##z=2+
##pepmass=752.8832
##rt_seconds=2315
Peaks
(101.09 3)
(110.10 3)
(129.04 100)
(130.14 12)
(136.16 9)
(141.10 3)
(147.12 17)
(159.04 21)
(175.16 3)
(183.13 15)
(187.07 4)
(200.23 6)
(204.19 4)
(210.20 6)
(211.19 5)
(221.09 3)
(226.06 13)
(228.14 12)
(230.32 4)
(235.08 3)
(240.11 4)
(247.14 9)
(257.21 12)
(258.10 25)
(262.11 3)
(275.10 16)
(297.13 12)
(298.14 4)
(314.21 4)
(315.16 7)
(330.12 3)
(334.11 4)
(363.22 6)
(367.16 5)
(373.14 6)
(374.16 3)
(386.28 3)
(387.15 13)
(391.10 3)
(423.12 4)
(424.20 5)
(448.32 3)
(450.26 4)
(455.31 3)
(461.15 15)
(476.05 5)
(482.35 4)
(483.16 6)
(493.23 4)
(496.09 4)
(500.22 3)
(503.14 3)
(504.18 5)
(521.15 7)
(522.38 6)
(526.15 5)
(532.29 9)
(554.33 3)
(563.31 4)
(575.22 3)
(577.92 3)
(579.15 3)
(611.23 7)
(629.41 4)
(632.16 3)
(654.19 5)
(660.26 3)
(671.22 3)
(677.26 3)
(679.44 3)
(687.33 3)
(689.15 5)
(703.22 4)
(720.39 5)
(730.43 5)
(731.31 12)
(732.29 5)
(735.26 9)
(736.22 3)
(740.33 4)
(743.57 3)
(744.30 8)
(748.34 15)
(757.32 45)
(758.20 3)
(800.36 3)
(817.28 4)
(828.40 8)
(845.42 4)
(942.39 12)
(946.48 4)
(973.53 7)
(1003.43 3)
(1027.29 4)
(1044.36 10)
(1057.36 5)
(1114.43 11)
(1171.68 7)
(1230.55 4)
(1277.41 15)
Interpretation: KVYGDNAPQAWQK - high
Modifications: none; Mass error: +3.2 ppm; Explained intensity: 54%; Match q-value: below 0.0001; Precursor neutral mass: 1503.752 Da; Order not fixed by the main ion series: K1-V2
Peak labels:
  101.09 a1
  129.04 y1-H2O
  136.16 Imm-Y
  147.12 y1
  159.04 Imm-W
  228.14 b2
  258.10 y2-NH3
  275.10 y2
  363.22 a3
  373.14 b3-H2O
  391.10 b3
  448.32 b4
  461.15 y3
  532.29 y4
  563.31 b5
  677.26 b6
  731.31 b7-NH3
  732.29 b7-NH3 isotope
  740.33 y6-NH3
  748.34 b7
  757.32 y6
  758.20 y6 isotope
  828.40 y7
  845.42 b8
  942.39 y8
  973.53 b9
  1044.36 b10
  1057.36 y9
  1114.43 y10
  1230.55 b11
  1277.41 y11

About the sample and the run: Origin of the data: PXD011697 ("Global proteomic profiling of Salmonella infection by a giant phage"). The analysed material came from Salmonella phage SPN3US. Experimental condition: material: cells; medium: M9CA medium with glucose. The proteins had been digested by trypsin. Measured on Orbitrap Fusion Lumos. Fragment masses are of low resolution, good to about 0.5 m/z.